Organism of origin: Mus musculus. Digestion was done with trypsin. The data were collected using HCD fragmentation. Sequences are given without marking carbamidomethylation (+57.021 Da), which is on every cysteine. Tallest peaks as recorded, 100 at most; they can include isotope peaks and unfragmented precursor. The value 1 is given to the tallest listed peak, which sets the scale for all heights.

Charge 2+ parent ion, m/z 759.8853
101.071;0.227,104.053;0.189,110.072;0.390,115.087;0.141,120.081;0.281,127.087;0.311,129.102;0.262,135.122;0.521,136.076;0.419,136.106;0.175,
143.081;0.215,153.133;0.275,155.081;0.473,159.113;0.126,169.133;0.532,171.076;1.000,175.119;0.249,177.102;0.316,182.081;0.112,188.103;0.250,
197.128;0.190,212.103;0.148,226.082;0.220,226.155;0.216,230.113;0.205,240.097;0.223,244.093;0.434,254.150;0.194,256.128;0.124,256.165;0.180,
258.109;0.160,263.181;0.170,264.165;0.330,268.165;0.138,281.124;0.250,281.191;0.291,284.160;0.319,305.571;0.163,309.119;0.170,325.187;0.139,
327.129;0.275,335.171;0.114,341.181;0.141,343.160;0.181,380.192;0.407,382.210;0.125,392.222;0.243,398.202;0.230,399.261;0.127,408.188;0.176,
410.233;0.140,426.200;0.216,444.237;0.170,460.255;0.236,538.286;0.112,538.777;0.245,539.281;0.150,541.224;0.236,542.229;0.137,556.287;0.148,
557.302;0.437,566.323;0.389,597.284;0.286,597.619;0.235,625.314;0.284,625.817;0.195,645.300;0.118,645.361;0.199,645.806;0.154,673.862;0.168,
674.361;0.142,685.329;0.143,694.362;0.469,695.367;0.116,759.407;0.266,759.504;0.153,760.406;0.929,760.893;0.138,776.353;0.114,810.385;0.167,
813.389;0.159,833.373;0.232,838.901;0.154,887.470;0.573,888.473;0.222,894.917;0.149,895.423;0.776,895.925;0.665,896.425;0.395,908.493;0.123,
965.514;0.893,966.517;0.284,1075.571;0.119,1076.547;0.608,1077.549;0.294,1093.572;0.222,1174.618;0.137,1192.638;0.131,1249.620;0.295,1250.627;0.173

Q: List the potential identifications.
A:
  GDGPVQGTIHFEQK(+6) (99%)

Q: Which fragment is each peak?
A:
- y1, 153.13
- y2, 281.19
- y3, 410.23
- y4, 557.30
- y5, 694.36
- y7, 908.49
- y8, 965.51
- y9, 1093.57
- y10, 1192.64
- y12++, 673.86
- b4, 327.13
- b5, 426.20
- y1-H2O, 135.12
- y1-NH3, 136.11
- y2-H2O, 263.18
- y2-NH3, 264.17
- y3-H2O, 392.22
- y9-H2O, 1075.57
- y9-NH3, 1076.55
- y9-H2O++, 538.29
- y9-NH3++, 538.78
- b4-H2O, 309.12
- b5-H2O, 408.19
- a5, 398.20
- int. GPV, 254.15
- int. PVQ, 325.19
- int. GPVQ, 382.21
- Q immonium, 101.07
- H immonium, 110.07
- F immonium, 120.08
- y9-NH3++ 13C, 539.28
- y12++ 13C, 674.36
- y5 13C, 695.37
- y8 13C, 966.52
- y9-NH3 13C, 1077.55